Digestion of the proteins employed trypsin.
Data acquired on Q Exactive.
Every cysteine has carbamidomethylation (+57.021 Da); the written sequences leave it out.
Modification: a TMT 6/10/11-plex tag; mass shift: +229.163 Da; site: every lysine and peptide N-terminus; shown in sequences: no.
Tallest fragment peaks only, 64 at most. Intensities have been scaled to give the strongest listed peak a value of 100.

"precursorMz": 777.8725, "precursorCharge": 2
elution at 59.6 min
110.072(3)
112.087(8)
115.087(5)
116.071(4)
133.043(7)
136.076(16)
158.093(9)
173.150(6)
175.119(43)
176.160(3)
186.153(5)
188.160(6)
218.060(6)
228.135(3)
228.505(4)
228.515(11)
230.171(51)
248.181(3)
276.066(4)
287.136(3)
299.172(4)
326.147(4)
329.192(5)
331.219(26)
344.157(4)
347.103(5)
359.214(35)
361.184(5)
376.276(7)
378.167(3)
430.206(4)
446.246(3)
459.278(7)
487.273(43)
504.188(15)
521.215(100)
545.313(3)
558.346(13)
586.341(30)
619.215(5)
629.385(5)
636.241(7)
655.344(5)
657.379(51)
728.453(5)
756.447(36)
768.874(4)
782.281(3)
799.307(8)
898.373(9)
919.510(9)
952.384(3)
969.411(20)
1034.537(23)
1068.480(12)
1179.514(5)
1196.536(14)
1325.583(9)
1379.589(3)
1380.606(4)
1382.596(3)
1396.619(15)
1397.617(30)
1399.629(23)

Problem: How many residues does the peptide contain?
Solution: 11 residues in total.

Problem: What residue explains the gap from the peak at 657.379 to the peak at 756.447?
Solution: Gap 99.068: valine (V), residue mass 99.068.

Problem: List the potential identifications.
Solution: {"EQVAVYDCGER": "99%"}

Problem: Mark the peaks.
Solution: 521.215 y4+ | 230.171 intact tag | 657.379 b4+ | 175.119 y1+ | 487.273 b2+ | 756.447 b5+ | 359.214 b1+ | 586.341 b3+ | 331.219 a1+ | 1034.537 b7+ | 969.411 y8+ | 136.076 immonium Y | 504.188 y4-NH3+ | 1196.536 y10+ | 558.346 a3+ | 1068.480 y9+ | 158.093 y1-NH3+ | 919.510 b6+ | 898.373 y7+ | 112.087 immonium R-NH3 | 799.307 y6+ | 459.278 a2+ | 133.043 immonium C(cam) | 636.241 y5+ | 218.060 CG internal | 629.385 a4+ | 619.215 y5-NH3+ | 347.103 CGE internal | 361.184 y3+ | 1179.514 y10-NH3+ | 728.453 a5+ | 344.157 y3-NH3+ | 276.066 DC internal | 768.874 precursor-H2O++ | 299.172 QVA internal | 287.136 y2-NH3+ | 782.281 y6-NH3+ | 378.167 VYD internal | 228.135 QV internal | 952.384 y8-NH3+

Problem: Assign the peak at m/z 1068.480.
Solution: You are looking at y9+ at m/z 1068.480, which corresponds to the last 9 residues (VAVYDCGER), charge 1+.

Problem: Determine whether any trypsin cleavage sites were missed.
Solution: Missed sites: 0.

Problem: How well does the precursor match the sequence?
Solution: The calculated m/z is 777.8746, so the error is -2.7 ppm.

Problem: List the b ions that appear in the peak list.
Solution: b1, b2, b3, b4, b5, b6 and b7.